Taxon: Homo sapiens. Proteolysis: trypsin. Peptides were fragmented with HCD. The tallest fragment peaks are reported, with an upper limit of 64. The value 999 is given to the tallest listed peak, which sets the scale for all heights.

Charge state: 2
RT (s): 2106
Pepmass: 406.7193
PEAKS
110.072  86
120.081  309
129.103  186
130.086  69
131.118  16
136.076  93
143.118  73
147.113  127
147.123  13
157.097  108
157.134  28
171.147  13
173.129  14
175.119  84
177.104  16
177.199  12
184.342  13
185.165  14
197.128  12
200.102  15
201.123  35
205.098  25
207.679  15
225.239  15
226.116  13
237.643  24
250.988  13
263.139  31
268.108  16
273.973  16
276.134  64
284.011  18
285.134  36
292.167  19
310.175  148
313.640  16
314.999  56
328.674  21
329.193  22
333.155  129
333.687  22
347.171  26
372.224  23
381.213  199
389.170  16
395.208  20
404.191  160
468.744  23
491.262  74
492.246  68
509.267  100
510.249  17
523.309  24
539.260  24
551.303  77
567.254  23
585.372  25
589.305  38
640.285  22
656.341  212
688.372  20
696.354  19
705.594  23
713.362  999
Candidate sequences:
1. VGFQAYK, probability 0.99
PTMs: none | From protein: ATP-binding cassette sub-family C member 4 (ABCC4, O15439) | Measured neutral mass: 811.424 Da | Stretches of unproven order: none
Marked peaks: imm(F) at 120.08, a2 at 129.10, y1-NH3 at 130.09, imm(Y) at 136.08, y1 at 147.11, b2 at 157.10, GF-CO internal at 177.10, QA internal at 200.10, GF internal at 205.10, FQ internal at 276.13, y2-H2O at 292.17, y2 at 310.18, y5++ at 328.67, GFQ internal at 333.16, FQA internal at 347.17, y3 at 381.21, GFQA internal at 404.19, y4-H2O at 491.26, y4-NH3 at 492.25, y4 at 509.27, y5 at 656.34, y6 at 713.36